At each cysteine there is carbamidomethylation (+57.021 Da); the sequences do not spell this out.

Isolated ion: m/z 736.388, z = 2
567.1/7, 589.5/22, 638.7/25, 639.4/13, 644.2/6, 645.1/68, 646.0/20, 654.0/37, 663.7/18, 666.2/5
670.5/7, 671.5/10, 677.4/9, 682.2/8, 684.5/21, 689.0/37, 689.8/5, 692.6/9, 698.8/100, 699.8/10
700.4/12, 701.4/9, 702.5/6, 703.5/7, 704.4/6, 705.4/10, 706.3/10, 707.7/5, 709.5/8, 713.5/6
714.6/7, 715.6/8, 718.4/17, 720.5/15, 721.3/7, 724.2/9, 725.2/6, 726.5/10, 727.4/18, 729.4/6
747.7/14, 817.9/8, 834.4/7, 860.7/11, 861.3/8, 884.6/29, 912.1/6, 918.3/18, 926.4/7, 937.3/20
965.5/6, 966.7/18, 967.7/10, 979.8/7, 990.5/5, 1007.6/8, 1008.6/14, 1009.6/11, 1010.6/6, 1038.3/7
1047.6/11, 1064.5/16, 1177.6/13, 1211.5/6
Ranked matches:
1) APVILGSPDDVLEF - 65%
Fragment matches: parent-18^2 (727.4); b11 (1064.5); b12 (1177.6); y7 (834.4); b10 (965.5)

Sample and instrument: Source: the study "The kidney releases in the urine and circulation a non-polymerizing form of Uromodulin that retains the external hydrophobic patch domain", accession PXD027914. Sample source (organism): Homo sapiens. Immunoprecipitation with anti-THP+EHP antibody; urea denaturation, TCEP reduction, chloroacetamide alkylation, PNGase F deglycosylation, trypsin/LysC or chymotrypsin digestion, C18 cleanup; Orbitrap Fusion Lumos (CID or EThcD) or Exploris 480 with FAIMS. Experimental condition: method: Orbitrap Fusion Lumos, chymotrypsin digest, CID. Digestion was done with chymotrypsin. Precursors were fragmented using CID. Expect fragment mass errors of up to 0.5 m/z.